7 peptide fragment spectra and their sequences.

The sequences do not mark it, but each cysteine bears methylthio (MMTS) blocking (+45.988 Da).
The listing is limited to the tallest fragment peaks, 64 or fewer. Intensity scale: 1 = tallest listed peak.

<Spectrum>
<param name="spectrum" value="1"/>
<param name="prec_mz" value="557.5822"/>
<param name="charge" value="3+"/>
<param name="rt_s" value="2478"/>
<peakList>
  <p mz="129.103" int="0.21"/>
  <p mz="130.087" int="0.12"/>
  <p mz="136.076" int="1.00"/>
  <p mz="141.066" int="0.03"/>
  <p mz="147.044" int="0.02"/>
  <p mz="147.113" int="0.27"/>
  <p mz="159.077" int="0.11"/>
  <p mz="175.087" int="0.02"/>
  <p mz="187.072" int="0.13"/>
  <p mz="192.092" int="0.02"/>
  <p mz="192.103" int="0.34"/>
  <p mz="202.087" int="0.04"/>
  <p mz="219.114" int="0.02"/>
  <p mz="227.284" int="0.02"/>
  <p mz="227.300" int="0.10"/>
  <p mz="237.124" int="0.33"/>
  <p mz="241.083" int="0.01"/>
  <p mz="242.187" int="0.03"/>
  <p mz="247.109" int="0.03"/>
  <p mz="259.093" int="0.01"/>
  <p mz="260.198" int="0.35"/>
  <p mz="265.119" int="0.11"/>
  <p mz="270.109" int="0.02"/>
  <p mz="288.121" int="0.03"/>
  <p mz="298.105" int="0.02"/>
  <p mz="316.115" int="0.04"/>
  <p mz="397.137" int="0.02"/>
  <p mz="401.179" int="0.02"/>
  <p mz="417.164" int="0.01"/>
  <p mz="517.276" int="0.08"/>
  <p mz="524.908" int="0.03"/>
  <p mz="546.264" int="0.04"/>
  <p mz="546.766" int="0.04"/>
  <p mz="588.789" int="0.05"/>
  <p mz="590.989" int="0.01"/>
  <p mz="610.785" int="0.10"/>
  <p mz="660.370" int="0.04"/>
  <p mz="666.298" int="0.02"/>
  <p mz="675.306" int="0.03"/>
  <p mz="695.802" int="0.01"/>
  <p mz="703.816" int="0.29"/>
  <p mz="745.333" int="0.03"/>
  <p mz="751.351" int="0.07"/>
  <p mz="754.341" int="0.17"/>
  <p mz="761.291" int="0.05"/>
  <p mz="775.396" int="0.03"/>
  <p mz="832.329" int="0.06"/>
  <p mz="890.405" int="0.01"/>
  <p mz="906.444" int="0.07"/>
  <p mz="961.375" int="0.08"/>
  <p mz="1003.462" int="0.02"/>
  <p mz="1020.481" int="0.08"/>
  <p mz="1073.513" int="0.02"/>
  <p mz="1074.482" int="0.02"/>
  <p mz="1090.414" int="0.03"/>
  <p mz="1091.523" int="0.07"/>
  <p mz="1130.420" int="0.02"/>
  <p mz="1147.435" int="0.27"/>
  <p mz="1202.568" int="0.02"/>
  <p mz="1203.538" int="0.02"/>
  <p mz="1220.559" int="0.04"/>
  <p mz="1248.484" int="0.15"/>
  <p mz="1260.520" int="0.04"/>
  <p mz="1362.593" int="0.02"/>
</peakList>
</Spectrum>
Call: YTGEEANMDREDIK (confident)
Precursor error: -0.4 ppm
Backbone bonds with an ion: 11 of 13
Peak annotations: 147.113 = y1 | 260.198 = y2 | 660.370 = y5 | 775.396 = y6 | 906.444 = y7 | 1020.481 = y8 | 1091.523 = y9 | 546.264 = y9(2+) | 1220.559 = y10 | 610.785 = y10(2+) | 675.306 = y11(2+) | 703.816 = y12(2+) | 754.341 = y13(2+) | 265.119 = b2 | 129.103 = y1-18 | 130.087 = y1-17 | 242.187 = y2-18 | 1003.462 = y8-17 | 1073.513 = y9-18 | 1203.538 = y10-17 | 666.298 = y11-18(2+) | 745.333 = y13-18(2+) | 247.109 = b2-18 | 237.124 = a2 | 141.066 = internal-TG-18 | 159.077 = internal-TG | 187.072 = internal-GE | 241.083 = internal-EE-18 | 259.093 = internal-EE | 270.109 = internal-TGE-18 | 288.121 = internal-TGE | 298.105 = internal-GEE-18 | 316.115 = internal-GEE | 401.179 = internal-DRE | 417.164 = internal-TGEE | 136.076 = Y immonium | 546.766 = y9(2+) isotope

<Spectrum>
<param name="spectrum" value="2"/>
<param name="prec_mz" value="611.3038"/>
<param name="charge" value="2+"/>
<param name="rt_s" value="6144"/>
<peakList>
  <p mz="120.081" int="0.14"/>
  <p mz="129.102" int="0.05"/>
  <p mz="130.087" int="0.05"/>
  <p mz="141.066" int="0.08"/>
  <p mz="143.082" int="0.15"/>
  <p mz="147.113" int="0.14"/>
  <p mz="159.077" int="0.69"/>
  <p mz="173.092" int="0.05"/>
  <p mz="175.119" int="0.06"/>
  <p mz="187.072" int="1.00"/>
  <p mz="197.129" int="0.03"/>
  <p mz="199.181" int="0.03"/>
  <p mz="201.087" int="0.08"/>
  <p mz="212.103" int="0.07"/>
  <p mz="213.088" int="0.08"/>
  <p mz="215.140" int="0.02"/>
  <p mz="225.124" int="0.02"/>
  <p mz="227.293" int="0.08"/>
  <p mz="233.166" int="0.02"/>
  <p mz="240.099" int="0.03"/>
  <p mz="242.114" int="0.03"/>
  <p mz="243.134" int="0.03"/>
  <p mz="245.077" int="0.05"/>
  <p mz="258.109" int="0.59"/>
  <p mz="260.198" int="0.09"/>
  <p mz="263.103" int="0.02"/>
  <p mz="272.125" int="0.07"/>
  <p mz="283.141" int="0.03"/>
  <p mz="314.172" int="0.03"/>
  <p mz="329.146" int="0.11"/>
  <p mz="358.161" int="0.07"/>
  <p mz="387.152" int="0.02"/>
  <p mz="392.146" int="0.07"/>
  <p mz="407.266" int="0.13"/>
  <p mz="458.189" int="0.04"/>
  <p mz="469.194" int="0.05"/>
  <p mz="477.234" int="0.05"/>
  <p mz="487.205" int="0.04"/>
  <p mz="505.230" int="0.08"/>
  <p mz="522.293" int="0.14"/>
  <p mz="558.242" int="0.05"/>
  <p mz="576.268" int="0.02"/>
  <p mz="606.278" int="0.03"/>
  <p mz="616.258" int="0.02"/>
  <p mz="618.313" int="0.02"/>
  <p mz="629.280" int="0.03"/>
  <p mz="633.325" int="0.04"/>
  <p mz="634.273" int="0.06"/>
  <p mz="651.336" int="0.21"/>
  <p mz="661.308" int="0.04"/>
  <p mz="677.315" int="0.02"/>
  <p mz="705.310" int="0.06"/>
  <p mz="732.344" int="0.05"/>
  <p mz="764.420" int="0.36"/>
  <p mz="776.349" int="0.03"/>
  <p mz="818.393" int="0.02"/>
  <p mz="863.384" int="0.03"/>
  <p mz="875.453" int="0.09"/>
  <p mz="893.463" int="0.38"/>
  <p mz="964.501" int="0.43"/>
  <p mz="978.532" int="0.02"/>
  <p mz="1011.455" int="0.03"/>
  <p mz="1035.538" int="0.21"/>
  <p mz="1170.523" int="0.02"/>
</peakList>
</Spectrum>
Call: DAAAELEDFIK (confident)
Precursor error: +0.5 ppm
Backbone bonds with an ion: 9 of 10
Peak annotations: 147.113 = y1 | 260.198 = y2 | 407.266 = y3 | 522.293 = y4 | 651.336 = y5 | 764.420 = y6 | 893.463 = y7 | 964.501 = y8 | 1035.538 = y9 | 187.072 = b2 | 258.109 = b3 | 329.146 = b4 | 458.189 = b5 | 129.102 = y1-18 | 130.087 = y1-17 | 633.325 = y5-18 | 875.453 = y7-18 | 240.099 = b3-18 | 159.077 = a2 | 143.082 = internal-AA | 173.092 = internal-AE-28 | 201.087 = internal-AE | 215.140 = internal-EL-28 | 225.124 = internal-EL-18 | 243.134 = internal-EL | 245.077 = internal-ED | 263.103 = internal-DF | 272.125 = internal-AAE | 314.172 = internal-AEL | 358.161 = internal-LED | 392.146 = internal-EDF | 487.205 = internal-ELED | 505.230 = internal-LEDF | 120.081 = F immonium

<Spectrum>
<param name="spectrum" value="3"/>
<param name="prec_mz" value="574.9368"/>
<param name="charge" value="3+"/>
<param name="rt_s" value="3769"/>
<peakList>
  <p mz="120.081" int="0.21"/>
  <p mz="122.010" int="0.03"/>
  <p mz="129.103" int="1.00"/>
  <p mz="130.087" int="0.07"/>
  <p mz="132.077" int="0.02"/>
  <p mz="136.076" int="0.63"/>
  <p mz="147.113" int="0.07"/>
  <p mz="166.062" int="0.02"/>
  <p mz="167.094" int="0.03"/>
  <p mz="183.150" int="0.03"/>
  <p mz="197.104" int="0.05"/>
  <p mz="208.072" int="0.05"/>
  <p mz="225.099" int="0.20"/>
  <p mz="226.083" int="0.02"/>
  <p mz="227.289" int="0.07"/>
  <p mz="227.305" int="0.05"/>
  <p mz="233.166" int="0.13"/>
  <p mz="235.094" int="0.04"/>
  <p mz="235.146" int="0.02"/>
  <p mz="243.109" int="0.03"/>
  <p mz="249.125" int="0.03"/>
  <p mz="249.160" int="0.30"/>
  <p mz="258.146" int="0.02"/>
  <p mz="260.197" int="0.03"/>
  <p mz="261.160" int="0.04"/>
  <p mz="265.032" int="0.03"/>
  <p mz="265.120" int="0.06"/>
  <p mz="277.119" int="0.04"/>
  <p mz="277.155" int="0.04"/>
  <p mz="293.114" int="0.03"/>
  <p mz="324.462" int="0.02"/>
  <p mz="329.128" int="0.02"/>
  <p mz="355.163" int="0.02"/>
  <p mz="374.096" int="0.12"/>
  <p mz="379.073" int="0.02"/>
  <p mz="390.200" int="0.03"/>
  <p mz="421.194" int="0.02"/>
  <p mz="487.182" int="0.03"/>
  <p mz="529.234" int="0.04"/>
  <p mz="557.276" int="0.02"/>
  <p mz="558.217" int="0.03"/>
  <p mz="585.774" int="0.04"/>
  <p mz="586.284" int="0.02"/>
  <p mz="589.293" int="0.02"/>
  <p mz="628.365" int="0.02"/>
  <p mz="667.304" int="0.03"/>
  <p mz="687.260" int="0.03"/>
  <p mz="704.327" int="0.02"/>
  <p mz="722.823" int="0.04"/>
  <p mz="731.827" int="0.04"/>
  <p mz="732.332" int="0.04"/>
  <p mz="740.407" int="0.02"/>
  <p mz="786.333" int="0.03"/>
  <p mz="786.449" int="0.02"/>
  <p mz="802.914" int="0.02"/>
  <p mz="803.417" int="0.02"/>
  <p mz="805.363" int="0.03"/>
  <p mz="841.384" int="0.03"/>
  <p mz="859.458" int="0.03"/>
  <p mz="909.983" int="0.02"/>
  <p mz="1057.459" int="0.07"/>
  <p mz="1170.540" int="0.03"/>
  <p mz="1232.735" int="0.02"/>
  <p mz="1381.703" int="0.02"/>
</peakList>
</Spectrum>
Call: LFEYLSEHDQANEK (confident)
Precursor error: -0.6 ppm
Backbone bonds with an ion: 10 of 13
Peak annotations: 147.113 = y1 | 589.293 = y5 | 704.327 = y6 | 841.384 = y7 | 421.194 = y7(2+) | 1057.459 = y9 | 529.234 = y9(2+) | 1170.540 = y10 | 585.774 = y10(2+) | 731.827 = y12(2+) | 805.363 = y13(2+) | 261.160 = b2 | 390.200 = b3 | 667.304 = b11(2+) | 129.103 = y1-18 | 130.087 = y1-17 | 258.146 = y2-18 | 722.823 = y12-18(2+) | 233.166 = a2 | 120.081 = F immonium | 136.076 = Y immonium | 732.332 = y12(2+) isotope

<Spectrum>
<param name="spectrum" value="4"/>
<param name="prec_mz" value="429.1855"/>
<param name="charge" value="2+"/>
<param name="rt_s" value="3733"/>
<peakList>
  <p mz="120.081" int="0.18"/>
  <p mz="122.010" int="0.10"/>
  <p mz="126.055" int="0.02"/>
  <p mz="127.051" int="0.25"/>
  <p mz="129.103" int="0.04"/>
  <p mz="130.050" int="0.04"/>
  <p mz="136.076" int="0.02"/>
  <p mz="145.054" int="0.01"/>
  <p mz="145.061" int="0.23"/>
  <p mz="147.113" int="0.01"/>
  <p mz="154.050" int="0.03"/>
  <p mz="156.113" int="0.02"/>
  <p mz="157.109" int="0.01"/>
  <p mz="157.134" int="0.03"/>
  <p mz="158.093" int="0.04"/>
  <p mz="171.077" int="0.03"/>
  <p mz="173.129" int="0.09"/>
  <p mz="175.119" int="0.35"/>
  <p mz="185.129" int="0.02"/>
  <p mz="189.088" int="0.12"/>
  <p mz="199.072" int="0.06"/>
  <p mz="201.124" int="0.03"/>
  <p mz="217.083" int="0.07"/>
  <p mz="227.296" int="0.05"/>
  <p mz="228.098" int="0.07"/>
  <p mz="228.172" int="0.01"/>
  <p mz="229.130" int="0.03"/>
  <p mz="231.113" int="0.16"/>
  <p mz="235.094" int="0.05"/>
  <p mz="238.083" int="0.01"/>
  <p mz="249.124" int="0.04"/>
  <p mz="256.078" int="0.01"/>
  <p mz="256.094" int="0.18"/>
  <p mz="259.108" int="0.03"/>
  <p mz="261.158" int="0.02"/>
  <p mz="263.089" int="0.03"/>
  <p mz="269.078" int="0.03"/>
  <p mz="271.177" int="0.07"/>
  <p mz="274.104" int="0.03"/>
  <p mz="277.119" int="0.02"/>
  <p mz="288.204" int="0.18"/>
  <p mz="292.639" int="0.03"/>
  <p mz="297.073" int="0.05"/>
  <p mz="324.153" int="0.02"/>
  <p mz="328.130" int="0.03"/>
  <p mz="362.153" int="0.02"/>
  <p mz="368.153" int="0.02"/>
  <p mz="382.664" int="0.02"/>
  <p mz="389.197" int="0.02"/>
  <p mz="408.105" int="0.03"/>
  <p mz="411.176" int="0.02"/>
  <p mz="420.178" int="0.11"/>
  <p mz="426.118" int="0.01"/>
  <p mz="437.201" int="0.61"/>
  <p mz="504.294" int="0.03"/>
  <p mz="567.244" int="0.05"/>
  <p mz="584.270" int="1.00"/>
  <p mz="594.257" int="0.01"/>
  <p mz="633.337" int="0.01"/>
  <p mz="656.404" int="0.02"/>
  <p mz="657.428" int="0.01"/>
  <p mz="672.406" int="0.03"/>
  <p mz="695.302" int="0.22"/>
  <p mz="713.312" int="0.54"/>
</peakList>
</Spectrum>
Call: GSEFCLR (confident)
Precursor error: -0.8 ppm
Backbone bonds with an ion: 5 of 6
Peak annotations: 175.119 = y1 | 288.204 = y2 | 437.201 = y3 | 584.270 = y4 | 292.639 = y4(2+) | 713.312 = y5 | 145.061 = b2 | 274.104 = b3 | 157.109 = y1-18 | 158.093 = y1-17 | 271.177 = y2-17 | 567.244 = y4-17 | 695.302 = y5-18 | 127.051 = b2-18 | 256.094 = b3-18 | 420.178 = precursor-18(2+) | 189.088 = internal-SE-28 | 199.072 = internal-SE-18 | 217.083 = internal-SE | 235.094 = internal-CL-28 | 249.124 = internal-EF-28 | 259.108 = internal-EF-18 | 263.089 = internal-CL | 269.078 = internal-FC-28 | 277.119 = internal-EF | 297.073 = internal-FC | 408.105 = internal-EFC-18 | 426.118 = internal-EFC | 120.081 = F immonium

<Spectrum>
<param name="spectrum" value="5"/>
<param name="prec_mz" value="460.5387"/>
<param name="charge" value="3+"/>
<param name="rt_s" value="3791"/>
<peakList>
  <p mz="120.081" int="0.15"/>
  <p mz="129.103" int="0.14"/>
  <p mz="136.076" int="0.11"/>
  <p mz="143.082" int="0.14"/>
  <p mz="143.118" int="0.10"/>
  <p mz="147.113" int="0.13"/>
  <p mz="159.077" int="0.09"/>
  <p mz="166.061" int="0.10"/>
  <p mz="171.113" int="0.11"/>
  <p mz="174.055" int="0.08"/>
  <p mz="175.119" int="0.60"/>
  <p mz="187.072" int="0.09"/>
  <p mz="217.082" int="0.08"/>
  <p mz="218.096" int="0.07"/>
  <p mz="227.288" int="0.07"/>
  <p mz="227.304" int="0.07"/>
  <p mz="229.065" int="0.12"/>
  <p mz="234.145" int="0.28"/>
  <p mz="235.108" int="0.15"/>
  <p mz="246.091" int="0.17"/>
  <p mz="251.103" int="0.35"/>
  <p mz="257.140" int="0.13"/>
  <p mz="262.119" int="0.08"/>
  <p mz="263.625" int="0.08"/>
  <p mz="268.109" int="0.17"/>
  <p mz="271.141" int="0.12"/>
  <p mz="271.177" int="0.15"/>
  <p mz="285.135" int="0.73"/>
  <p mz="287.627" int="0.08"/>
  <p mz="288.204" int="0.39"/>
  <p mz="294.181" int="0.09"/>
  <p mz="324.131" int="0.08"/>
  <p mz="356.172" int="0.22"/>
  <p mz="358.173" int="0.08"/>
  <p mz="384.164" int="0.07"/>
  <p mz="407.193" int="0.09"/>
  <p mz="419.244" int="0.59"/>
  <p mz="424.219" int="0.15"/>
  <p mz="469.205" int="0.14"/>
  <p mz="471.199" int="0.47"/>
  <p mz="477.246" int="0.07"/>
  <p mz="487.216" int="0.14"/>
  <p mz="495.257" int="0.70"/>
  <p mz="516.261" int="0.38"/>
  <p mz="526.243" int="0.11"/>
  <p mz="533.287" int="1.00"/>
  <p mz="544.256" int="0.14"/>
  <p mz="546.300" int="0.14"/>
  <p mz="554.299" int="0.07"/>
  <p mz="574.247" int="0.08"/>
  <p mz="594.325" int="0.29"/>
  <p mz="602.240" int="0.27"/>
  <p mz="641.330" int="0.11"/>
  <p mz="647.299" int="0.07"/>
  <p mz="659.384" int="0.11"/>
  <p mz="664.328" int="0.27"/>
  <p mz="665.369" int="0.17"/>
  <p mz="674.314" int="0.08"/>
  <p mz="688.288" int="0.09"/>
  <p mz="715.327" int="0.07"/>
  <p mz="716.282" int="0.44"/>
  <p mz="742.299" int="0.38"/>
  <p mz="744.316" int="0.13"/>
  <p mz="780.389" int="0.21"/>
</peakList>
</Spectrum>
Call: FHADMNMNMIR (confident)
Precursor error: -0.1 ppm
Backbone bonds with an ion: 9 of 10
Peak annotations: 175.119 = y1 | 288.204 = y2 | 419.244 = y3 | 533.287 = y4 | 664.328 = y5 | 285.135 = b2 | 356.172 = b3 | 471.199 = b4 | 602.240 = b5 | 716.282 = b6 | 271.177 = y2-17 | 516.261 = y4-17 | 647.299 = y5-17 | 257.140 = a2 | 574.247 = a5 | 688.288 = a6 | 159.077 = internal-AD-28 | 187.072 = internal-AD | 218.096 = internal-MN-28 | 246.091 = internal-MN | 324.131 = internal-HAD | 120.081 = F immonium

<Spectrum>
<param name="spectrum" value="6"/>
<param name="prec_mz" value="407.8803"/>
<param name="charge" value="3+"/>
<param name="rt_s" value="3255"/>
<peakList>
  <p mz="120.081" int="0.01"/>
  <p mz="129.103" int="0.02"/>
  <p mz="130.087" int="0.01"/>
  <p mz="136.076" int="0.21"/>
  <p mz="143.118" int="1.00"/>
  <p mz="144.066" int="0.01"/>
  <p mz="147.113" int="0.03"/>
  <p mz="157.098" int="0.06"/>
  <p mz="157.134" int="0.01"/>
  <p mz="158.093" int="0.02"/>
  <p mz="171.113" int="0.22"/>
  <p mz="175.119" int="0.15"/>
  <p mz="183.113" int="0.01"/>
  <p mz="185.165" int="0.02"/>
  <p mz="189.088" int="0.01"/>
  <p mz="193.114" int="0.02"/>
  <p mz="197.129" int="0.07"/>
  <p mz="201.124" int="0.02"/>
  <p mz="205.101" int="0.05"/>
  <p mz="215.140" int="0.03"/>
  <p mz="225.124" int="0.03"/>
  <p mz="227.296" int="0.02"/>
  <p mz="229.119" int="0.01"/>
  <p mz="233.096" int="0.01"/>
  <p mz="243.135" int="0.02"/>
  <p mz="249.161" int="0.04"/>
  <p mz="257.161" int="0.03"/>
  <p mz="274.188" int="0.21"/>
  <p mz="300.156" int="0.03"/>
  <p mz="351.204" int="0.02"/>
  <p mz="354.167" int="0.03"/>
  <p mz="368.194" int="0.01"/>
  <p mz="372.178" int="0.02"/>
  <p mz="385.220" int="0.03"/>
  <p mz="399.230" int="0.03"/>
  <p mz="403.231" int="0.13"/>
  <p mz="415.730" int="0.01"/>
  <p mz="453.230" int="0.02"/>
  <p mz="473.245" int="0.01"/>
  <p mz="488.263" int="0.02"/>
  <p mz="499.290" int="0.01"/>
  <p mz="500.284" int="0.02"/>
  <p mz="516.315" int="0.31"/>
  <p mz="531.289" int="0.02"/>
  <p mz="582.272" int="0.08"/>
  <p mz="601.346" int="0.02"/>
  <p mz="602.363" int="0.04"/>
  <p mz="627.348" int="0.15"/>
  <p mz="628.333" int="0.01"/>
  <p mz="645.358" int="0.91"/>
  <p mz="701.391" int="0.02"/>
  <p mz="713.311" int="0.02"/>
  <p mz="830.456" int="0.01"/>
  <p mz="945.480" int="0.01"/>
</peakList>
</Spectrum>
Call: YLDTQIHGFK (fairly confident)
Precursor error: +0.1 ppm
Backbone bonds with an ion: 6 of 9
Peak annotations: 147.113 = y1 | 351.204 = y3 | 488.263 = y4 | 601.346 = y5 | 830.456 = y7 | 415.730 = y7(2+) | 945.480 = y8 | 473.245 = y8(2+) | 129.103 = y1-18 | 130.087 = y1-17 | 249.161 = a2 | 120.081 = F immonium | 136.076 = Y immonium

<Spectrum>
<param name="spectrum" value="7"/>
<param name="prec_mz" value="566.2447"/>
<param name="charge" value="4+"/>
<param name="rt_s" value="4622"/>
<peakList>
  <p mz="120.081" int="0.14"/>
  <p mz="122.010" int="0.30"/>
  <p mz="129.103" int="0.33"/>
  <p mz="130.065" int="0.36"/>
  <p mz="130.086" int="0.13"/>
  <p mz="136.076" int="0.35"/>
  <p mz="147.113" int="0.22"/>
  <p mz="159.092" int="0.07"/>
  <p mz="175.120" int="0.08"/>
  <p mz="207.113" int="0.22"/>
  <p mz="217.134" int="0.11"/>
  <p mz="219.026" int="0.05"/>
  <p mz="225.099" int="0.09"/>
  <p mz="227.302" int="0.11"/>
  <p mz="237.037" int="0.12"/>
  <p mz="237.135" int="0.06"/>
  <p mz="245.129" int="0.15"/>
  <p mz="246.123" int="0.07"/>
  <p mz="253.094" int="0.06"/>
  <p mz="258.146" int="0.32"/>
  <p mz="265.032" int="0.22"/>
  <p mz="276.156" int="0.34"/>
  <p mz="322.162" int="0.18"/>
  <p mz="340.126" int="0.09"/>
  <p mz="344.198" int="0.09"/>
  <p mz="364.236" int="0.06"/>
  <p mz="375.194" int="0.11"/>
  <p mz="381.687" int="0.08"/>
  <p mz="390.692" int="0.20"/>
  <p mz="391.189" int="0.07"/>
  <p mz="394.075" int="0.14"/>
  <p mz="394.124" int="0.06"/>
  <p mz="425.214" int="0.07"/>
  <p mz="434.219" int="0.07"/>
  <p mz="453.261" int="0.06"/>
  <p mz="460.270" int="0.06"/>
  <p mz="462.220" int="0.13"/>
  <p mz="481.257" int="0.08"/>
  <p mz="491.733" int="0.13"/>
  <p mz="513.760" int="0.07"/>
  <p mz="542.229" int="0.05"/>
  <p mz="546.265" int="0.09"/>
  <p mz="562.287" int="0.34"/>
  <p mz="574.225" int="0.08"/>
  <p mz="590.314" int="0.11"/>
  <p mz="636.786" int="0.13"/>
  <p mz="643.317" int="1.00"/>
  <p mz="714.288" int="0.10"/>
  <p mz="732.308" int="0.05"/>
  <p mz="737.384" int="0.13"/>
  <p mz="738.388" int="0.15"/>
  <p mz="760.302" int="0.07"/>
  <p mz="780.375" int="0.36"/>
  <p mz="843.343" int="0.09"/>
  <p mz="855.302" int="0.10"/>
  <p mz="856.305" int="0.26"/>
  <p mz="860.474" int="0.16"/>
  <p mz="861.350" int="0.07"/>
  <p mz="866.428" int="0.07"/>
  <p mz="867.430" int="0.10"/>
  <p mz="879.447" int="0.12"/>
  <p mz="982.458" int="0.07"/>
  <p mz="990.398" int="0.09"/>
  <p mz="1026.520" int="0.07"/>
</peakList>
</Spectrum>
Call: AYSHDWTECPFVHPGENAR (confident)
Precursor error: +3.5 ppm
Backbone bonds with an ion: 11 of 18
Peak annotations: 175.120 = y1 | 546.265 = y5 | 643.317 = y6 | 322.162 = y6(2+) | 780.375 = y7 | 390.692 = y7(2+) | 879.447 = y8 | 1026.520 = y9 | 513.760 = y9(2+) | 562.287 = y10(2+) | 375.194 = y10(3+) | 636.786 = y11(2+) | 574.225 = b5 | 760.302 = b6 | 861.350 = b7 | 990.398 = b8 | 381.687 = y7-18(2+) | 843.343 = b7-18 | 207.113 = a2 | 732.308 = a6 | 217.134 = internal-PF-28 | 225.099 = internal-SH | 237.135 = internal-VH | 245.129 = internal-PF | 253.094 = internal-HD | 340.126 = internal-SHD | 344.198 = internal-PFV | 394.124 = internal-CPF | 481.257 = internal-PFVH | 120.081 = F immonium | 136.076 = Y immonium | 159.092 = W immonium

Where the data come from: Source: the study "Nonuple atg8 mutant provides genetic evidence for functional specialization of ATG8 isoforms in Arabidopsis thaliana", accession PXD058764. The sample originates from Arabidopsis thaliana. Sample conditions: strain: Col-0; material: seedlings, 7-day-old; extract: streptavidin pull-down of biotinylated proteins, on-bead trypsin digest. Digestion protease: trypsin. Instrument: Orbitrap Exploris 480; fragmentation: HCD.